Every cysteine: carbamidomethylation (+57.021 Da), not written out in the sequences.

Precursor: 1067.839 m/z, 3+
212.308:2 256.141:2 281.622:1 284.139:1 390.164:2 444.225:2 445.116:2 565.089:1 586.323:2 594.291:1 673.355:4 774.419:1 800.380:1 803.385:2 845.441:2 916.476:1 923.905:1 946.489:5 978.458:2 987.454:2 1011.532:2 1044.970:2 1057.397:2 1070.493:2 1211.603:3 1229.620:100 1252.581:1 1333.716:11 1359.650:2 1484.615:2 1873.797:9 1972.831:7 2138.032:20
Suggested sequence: SSM[+15.9949]YSQEEVLGKEPEYVPWTATSGPSGIR, 90%
Mods: oxidation on M3
Cleavages seen: 7 of 28
From protein: Nuclear pore complex protein Nup133 (Nup133, Q8R0G9)
Measured neutral mass: 3200.495 Da
Order not shown by the fragments: S1-V9, L10-Y16, P18-W19, A21-T22, G24-R29
Ions assigned:
1229.620  y12
1873.797  b16
946.489  y10
673.355  y7
1211.603  y12-H2O
390.164  int. PEY
586.323  y6
1057.397  b9
256.141  int. PW-CO
845.441  y9
284.139  int. PW

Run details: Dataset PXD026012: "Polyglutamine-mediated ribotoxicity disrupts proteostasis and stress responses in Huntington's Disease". Organisms in this study: Homo sapiens and Mus musculus. Experimental condition: method: HCD, Orbitrap MS/MS peak list (MaxQuant). enzyme=trypsin. These are deconvoluted peaks, so an ion of higher charge, the precursor included, can appear at its 1+ m/z.